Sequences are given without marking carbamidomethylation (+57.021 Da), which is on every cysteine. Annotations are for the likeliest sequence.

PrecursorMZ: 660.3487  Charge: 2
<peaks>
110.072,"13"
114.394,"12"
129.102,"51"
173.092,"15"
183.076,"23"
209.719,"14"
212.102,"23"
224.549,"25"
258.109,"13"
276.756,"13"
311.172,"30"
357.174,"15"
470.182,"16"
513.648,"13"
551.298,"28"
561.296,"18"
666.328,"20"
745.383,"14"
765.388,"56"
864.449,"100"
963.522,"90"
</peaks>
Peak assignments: 173.092 -> a2, 183.076 -> b2-H2O, 258.109 -> b3, 357.174 -> b4, 551.298 -> y4, 666.328 -> y5, 765.388 -> y6, 864.449 -> y7, 963.522 -> y8
Possible peptides:
  EAGVVVVDVNYR (0.90)
Modifications: none
Precursor mass error: -4.0 ppm
Intensity explained: 60%
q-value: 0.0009
From protein: Alpha/beta hydrolase fold-3 domain-containing protein (SMACR_08628, A0A8S8ZJM6)

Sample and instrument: In terms of species, the sample is from Sordaria macrospora. Experimental condition: genotype: wild type; medium: SWG medium. Digestion protease: trypsin. The instrument was Q Exactive HF, and the fragmentation method was HCD.